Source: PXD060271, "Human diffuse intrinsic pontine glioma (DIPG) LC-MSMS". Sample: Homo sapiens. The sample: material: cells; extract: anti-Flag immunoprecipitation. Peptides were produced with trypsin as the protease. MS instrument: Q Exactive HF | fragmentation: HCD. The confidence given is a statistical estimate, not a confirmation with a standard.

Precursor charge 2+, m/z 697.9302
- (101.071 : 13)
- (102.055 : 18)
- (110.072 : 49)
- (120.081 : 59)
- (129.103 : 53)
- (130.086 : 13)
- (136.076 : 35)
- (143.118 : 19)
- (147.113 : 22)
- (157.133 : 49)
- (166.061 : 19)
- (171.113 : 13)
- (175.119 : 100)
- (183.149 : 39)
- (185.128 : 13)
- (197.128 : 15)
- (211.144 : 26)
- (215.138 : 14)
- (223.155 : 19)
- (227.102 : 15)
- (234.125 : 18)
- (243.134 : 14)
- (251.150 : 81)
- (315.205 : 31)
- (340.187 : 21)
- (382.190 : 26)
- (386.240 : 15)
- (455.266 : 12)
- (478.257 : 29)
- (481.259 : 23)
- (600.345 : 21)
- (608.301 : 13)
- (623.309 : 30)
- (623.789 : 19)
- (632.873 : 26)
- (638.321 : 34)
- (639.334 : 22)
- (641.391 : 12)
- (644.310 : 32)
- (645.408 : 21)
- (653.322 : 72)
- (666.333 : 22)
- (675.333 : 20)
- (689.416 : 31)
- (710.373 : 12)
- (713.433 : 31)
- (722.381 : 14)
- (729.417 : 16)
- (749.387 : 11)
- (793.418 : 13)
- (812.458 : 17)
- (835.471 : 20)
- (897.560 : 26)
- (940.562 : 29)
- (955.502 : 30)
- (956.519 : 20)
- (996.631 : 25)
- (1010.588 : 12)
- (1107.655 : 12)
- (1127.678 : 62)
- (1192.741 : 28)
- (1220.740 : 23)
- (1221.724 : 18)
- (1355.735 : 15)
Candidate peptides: {"LHMVLRPFLLR": 0.99}
Species: Homo sapiens; Precursor neutral mass: 1393.846 Da
Assigned peaks:
m/z 110.072: Imm-H
m/z 120.081: Imm-F
m/z 175.119: y1+
m/z 223.155: a2+
m/z 251.150: b2+
m/z 382.190: b3+
m/z 481.259: b4+
m/z 632.873: y10-NH3++
m/z 641.391: y10++
m/z 645.408: y5+
m/z 689.416: p-NH3++
m/z 897.560: y7-NH3+
m/z 996.631: y8-NH3+
m/z 1107.655: b9+
m/z 1127.678: y9-NH3+
m/z 1192.741: a10+
m/z 1220.740: b10+